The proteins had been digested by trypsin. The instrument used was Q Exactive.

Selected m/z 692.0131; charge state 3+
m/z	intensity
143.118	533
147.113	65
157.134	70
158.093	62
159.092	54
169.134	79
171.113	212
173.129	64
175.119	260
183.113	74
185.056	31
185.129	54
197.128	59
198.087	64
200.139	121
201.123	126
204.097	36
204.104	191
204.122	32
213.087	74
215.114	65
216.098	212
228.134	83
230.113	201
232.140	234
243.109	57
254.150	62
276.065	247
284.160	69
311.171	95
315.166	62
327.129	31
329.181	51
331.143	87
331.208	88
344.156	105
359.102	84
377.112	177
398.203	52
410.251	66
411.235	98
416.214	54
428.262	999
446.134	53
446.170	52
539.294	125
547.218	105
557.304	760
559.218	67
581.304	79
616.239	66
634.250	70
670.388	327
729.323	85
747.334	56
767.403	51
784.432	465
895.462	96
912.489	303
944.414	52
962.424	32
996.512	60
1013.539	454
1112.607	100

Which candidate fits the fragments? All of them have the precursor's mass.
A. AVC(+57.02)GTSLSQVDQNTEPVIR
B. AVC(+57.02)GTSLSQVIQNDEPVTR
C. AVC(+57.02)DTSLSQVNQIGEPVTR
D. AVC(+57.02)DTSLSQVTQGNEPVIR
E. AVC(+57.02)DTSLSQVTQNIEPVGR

E.

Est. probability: 99%
Fragment annotation:
143.12,a2
158.09,y1-NH3
169.13,internal PV-CO
171.11,b2
173.13,internal SL-CO
175.12,y1
183.11,internal SL-H2O
197.13,internal PV
198.09,internal SQ-H2O
200.14,internal QV-CO
201.12,internal SL
215.11,y2-NH3
216.10,internal SQ
228.13,internal QV
230.11,internal TQ
232.14,y2
243.11,internal QN
254.15,internal PVG
276.07,internal C(+57.02)D
311.17,internal LSQ-H2O
315.17,internal SQV
329.18,internal LSQ
331.14,b3
331.21,y3
344.16,internal TQN
359.10,internal C(+57.02)DT-H2O
377.11,internal C(+57.02)DT
410.25,y4-H2O
411.24,y4-NH3
416.21,internal SLSQ
428.26,y4
446.17,b4
539.29,y5-H2O
547.22,b5
557.30,y5
616.24,b6-H2O
634.25,b6
670.39,y6
729.32,b7-H2O
747.33,b7
767.40,y7-NH3
784.43,y7
895.46,y8-NH3
912.49,y8
944.41,b9-H2O
962.42,b9
996.51,y9-NH3
1013.54,y9
1112.61,y10